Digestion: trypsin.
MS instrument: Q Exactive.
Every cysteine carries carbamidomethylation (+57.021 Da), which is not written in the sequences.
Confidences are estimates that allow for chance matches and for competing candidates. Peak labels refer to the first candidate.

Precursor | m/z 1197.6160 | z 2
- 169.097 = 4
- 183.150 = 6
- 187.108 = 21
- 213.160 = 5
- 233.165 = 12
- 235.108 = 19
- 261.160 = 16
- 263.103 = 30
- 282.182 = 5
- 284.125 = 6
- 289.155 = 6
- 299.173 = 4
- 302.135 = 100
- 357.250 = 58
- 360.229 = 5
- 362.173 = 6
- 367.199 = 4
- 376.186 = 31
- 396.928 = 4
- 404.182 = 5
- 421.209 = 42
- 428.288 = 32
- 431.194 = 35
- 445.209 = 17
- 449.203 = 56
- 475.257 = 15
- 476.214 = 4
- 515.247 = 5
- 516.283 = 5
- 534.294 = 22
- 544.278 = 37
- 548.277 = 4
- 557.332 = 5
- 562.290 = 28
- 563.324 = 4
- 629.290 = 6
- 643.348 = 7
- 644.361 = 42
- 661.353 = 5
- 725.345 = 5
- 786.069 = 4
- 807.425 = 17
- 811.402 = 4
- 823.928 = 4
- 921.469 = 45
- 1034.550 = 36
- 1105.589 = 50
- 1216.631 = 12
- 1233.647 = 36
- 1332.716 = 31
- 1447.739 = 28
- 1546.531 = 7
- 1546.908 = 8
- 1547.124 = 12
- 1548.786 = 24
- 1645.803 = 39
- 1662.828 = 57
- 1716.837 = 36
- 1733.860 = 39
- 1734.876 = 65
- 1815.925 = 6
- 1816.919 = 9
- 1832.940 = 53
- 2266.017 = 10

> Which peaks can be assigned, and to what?
357.250  y3
428.288  y4
557.332  y5
644.361  y6
807.425  y7
921.469  y8
1034.550  y9
1105.589  y10
1233.647  y11
1332.716  y12
1447.739  y13
1548.786  y14
1662.828  y15
1733.860  y16
1832.940  y17
187.108  b2
302.135  b3
449.203  b4
562.290  b5
661.353  b6
1216.631  y11-NH3
1645.803  y15-NH3
1716.837  y16-NH3
1815.925  y17-NH3
169.097  b2-H2O
284.125  b3-H2O
431.194  b4-H2O
544.278  b5-H2O
643.348  b6-H2O
421.209  a4
534.294  a5
213.160  internal IV
233.165  internal FI-CO
235.108  internal DF-CO
261.160  internal FI
263.103  internal DF
282.182  internal APL
299.173  internal VQA
360.229  internal FIV
362.173  internal VDF
376.186  internal DFI
475.257  internal VDFI
1734.876  y16 iso1
1816.919  y17-NH3 iso1

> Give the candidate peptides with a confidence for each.
  SVDFIVANTDVQALNYSEAPLK - confident